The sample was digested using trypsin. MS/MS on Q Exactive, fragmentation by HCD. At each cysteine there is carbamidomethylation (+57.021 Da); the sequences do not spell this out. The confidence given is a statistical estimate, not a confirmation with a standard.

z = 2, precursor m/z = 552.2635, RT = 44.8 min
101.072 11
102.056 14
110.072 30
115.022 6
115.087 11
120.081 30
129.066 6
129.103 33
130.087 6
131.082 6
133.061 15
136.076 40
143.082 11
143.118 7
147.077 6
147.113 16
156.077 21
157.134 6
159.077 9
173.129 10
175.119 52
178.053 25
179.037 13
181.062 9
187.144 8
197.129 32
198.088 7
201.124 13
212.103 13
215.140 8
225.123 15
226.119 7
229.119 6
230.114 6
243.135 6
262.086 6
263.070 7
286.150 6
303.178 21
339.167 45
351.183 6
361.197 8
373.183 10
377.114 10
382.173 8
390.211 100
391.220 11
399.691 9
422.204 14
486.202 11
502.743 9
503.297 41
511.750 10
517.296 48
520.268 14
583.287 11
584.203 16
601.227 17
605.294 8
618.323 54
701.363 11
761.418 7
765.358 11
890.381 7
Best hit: [Gln->pyro-Glu]-QLNM[Oxidation]DLSQR
How sure: 99%
Not ruled out: -
Mods: cyclisation to pyroglutamate on the N-terminus and oxidation on M4 | Formula: C44H74N14O17S | Share of listed intensity explained: 49% | Bonds covered: 7 of 8 | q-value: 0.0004
Fragment matches: 175.119 y1, 303.178 y2, 390.211 y3, 503.297 y4, 618.323 y5, 765.358 y6, 225.123 b2, 339.167 b3, 486.202 b4, 601.227 b5, 286.150 y2-NH3, 373.183 y3-NH3, 701.363 y6-CH4SO, 422.204 b4-CH4SO, 584.203 b5-NH3, 197.129 a2, 173.129 internal LS-CO, 201.124 internal LS, 229.119 internal DL, 262.086 internal NM[Oxidation], 263.070 internal M[Oxidation]D, 377.114 internal NM[Oxidation]D, 101.072 Imm-Q